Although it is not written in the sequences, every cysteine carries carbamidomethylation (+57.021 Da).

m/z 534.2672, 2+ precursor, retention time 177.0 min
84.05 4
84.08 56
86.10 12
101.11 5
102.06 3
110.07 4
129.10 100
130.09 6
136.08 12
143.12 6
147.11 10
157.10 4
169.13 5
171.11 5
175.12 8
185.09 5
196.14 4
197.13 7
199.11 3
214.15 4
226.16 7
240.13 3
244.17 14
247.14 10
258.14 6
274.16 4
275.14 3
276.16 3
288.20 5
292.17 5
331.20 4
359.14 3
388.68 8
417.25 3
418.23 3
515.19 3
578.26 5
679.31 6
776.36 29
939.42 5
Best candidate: KYPTCSSPK - 99%
Modifications: only the fixed ones; Theoretical neutral mass: 1066.5117 Da; Error: +7.6 ppm; Source protein: protein-tyrosine-phosphatase (PTPRZ1, A0ABI7W2L8); Species: Felis catus; Neutral mass: 1066.520 Da; Order not fixed by the main ion series: none
Fragment ions: 84.08 = immonium K-NH3, 101.11 = a1, 129.10 = y1-H2O, 130.09 = y1-NH3, 136.08 = immonium Y, 147.11 = y1, 226.16 = y2-H2O, 244.17 = y2, 274.16 = b2-H2O, 275.14 = b2-NH3, 292.17 = b2, 331.20 = y3, 359.14 = PTC internal, 388.68 = y7++, 418.23 = y4, 578.26 = y5, 679.31 = y6, 776.36 = y7, 939.42 = y8

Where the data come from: The sample was obtained from Felis catus. Tissue homogenized in 8 M urea, reduced (TCEP), alkylated (iodoacetamide), trypsin digested, C18 cleaned; nanoLC DDA on Q Exactive HF, mostly 4 h gradients, three replicate runs per tissue. Recorded for this sample: material: brain tissue; health: healthy. The protease here was trypsin. Fragment spectra were generated by HCD and measured on Q Exactive HF.